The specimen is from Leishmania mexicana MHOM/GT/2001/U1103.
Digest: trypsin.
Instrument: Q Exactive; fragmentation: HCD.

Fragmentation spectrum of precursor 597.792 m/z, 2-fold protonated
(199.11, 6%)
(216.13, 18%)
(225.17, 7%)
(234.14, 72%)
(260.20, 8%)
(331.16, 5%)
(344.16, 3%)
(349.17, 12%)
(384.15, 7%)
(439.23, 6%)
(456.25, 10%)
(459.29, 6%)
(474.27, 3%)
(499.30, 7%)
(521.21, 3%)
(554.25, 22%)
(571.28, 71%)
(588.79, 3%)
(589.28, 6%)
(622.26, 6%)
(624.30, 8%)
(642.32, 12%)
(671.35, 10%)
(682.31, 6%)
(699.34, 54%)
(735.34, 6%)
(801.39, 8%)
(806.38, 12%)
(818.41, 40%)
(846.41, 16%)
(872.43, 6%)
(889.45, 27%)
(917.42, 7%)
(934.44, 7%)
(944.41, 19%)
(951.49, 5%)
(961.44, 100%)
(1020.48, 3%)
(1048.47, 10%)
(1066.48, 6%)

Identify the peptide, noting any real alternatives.
* RLGEDAGFDSK (high)

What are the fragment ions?
y2-18 (216.13) | y2 (234.14) | y3-18 (331.16) | y3 (349.17) | b4-17 (439.23) | b4 (456.25) | b5-17 (554.25) | b5 (571.28) | precursor-18^2 (588.79) | precursor-17^2 (589.28) | y6 (624.30) | b6 (642.32) | a7 (671.35) | b7-17 (682.31) | b7 (699.34) | a8 (818.41) | b8 (846.41) | b9-17 (944.41) | b9 (961.44) | a10 (1020.48) | b10 (1048.47)

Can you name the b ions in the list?
b4, b5, b6, b7, b8, b9 and b10.

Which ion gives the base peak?
The annotation at m/z 961.44 is b9, which stands for the first 9 residues (RLGEDAGFD), charge 1+.

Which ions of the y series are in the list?
y2, y3 and y6.

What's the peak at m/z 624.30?
The peak at m/z 624.30 is y6: the last 6 residues (AGFDSK), charge 1+.